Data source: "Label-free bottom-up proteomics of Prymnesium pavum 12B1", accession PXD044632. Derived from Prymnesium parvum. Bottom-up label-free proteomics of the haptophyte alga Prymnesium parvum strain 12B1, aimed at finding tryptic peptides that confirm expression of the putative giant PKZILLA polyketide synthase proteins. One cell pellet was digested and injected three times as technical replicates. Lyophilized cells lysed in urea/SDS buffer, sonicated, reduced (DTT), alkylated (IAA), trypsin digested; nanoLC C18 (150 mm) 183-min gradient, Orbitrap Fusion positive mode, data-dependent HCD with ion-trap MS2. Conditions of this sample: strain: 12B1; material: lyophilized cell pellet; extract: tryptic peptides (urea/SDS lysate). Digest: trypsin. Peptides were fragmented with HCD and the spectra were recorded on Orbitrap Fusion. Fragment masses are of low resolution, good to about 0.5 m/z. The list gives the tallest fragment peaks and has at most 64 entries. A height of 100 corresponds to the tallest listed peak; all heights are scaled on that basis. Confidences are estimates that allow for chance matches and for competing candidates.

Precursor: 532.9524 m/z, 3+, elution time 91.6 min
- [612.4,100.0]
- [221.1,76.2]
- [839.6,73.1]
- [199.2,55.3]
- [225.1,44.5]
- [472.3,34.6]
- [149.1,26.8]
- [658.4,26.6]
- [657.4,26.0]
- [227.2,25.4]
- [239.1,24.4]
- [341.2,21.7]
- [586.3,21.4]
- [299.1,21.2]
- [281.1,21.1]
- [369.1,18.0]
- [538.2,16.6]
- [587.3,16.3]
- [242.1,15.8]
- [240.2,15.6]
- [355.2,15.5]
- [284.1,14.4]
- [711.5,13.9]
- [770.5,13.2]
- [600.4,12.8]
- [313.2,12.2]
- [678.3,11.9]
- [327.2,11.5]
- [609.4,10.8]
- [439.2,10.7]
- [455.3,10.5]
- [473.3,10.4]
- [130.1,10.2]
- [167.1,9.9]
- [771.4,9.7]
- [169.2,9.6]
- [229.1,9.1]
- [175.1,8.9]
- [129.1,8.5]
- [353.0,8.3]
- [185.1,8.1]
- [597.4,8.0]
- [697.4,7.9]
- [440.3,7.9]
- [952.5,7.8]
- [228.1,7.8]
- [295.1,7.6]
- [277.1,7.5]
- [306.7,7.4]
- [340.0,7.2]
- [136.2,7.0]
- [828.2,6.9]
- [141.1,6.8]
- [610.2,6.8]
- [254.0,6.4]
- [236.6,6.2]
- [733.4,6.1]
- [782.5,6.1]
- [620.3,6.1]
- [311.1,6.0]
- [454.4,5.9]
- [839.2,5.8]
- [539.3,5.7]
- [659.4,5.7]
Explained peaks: y1 +R at 175.1; y4 +PSL at 472.3; y5 +N at 586.3; y6 +A at 657.4; y7 +L at 770.5; b2 +AP at 169.2; b4 +AA at 311.1; b6 +GA at 439.2; b7 +V at 538.2; b8 +A at 609.4; y4-H2O at 454.4; y4-NH3 at 455.3; b9-H2O at 678.3; a2 at 141.1; y4 iso1 at 473.3; b7 iso1 at 539.3
Peptide matches: {"APAAGAVASMLANPSLR": 0.99}
Elemental formula: C68H117N21O21S | Theoretical neutral mass: 1595.8454 Da | Mass error: -6.2 ppm | Bond coverage: 10 of 16 | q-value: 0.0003 | Source protein: HECT-type E3 ubiquitin transferase (AB1Y20_007617, A0AB34IW00) | Protein's organism: Prymnesium parvum | Precursor neutral mass: 1595.835 Da | Order taken from the database: A1-P2, G5-A6, S9-M10, P14-L16